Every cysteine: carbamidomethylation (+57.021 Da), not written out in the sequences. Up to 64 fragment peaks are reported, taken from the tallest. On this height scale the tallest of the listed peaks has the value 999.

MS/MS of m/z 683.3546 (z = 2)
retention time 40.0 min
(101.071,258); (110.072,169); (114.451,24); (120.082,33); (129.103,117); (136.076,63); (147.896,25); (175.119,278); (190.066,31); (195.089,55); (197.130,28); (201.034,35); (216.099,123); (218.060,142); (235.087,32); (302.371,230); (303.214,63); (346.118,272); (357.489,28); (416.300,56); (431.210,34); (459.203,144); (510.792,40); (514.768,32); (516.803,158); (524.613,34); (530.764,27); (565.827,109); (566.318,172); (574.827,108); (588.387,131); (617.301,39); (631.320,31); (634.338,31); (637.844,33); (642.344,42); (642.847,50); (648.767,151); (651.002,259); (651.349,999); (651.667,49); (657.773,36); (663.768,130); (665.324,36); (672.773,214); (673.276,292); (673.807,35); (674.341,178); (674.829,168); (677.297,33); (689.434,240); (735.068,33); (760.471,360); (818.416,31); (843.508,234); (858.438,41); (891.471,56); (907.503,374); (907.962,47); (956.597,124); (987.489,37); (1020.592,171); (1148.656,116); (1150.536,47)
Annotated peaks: y8 907.503, y7 760.471, y1 175.119, b3 346.118, imm. Q 101.071, y6 689.434, y8-CH4SO 843.508, precursor-H2O++ 674.341, y10-NH3++ 566.318, y9 1020.592, b4 459.203, b2 218.060, y5 588.387, y9-CH4SO 956.597, y10 1148.656, y10-H2O++ 565.827, y10++ 574.827, y2 303.214, y3 416.300, y9++ 510.792, a4 431.210, a2 190.066
Call: GCQLM[Oxidation]ATATLKR
ID confidence: 99%
Modified residues: oxidation on M5; Formula: C55H100N18O18S2; Calculated monoisotopic mass: 1364.6904 Da; Cleavages seen: 9 of 11; Source protein: Serine/threonine-protein kinase MRCK beta (CDC42BPB, Q9Y5S2); Protein positions: 1327-1338; Measured neutral mass: 1364.695 Da; Order taken from the database: G1-C2, A8-T9

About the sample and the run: Biological source: Homo sapiens. Experimental condition: material: cultured breast cancer cells. Digestion: trypsin. Peptides were fragmented with HCD.